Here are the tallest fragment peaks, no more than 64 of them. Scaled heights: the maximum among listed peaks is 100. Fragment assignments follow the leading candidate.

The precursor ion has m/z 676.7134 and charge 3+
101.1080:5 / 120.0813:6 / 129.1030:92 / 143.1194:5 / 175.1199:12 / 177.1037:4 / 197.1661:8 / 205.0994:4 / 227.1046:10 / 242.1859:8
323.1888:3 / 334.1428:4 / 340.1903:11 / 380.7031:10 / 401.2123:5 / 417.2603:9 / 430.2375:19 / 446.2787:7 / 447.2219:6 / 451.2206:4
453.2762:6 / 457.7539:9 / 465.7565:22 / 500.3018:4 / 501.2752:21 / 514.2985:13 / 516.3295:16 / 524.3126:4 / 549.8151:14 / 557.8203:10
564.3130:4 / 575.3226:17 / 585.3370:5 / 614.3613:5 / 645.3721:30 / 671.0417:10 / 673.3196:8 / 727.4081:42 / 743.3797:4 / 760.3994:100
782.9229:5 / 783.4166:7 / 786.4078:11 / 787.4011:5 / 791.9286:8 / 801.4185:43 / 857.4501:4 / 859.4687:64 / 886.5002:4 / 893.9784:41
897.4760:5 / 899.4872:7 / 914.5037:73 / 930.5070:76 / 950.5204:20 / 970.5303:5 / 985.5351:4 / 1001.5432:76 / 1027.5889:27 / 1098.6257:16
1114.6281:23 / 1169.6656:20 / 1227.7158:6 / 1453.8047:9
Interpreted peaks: 175.1199 (y1+ +R); 417.2603 (y3+ +NK); 516.3295 (y4+ +V); 645.3721 (y5+ +E); 323.1888 (y5++); 760.3994 (y6+ +D); 380.7031 (y6++); 859.4687 (y7+ +V); 430.2375 (y7++); 930.5070 (y8+ +A); 465.7565 (y8++); 1001.5432 (y9+ +A); 501.2752 (y9++); 1114.6281 (y10+ +L); 557.8203 (y10++); 1227.7158 (y11+ +L); 614.3613 (y11++); 1453.8047 (y13+ +PE); 727.4081 (y13++); 791.9286 (y14++ +E); 893.9784 (y16++ +GF); 950.5204 (y17++ +I); 242.1859 (b2+ +KI); 446.2787 (b4+ +GF); 575.3226 (b5+ +E); 801.4185 (b7+ +PE); 401.2123 (b7++); 914.5037 (b8+ +L); 457.7539 (b8++); 1027.5889 (b9+ +L); 514.2985 (b9++); 1098.6257 (b10+ +A); 549.8151 (b10++); 1169.6656 (b11+ +A); 585.3370 (b11++); 743.3797 (y6-NH3+); 782.9229 (y14-H2O++); 897.4760 (b8-NH3+); 101.1080 (a1+); 671.0417 (p-NH3+++); 177.1037 (internal GF-CO); 205.0994 (internal GF); 227.1046 (internal EP); 334.1428 (internal GFE); 340.1903 (internal PEL); 453.2762 (internal PELL); 524.3126 (internal PELLA); 120.0813 (imm F)
Leading candidate: KIGFEPELLAAVDEVNKR [secure]
Monoisotopic mass: 2027.1051 Da
Precursor mass error: +6.5 ppm
Matched intensity: 84%
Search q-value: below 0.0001
From protein: UDP-glucose 6-dehydrogenase (C3Y92_12650, A0A4P6I2H5)
Measured neutral mass: 2027.118 Da
Order not shown by the fragments: G3-F4, P6-E7, N16-K17

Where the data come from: Sample details: material: cells; genotype: wild type; treatment: electron donor: ethanol; dose: 20 mM; medium: sulfate basal medium with cobalt and vitamin B12; time: mid-exponential phase. Digestion: trypsin. Fragment spectra were generated by HCD and measured on Orbitrap Exploris 480.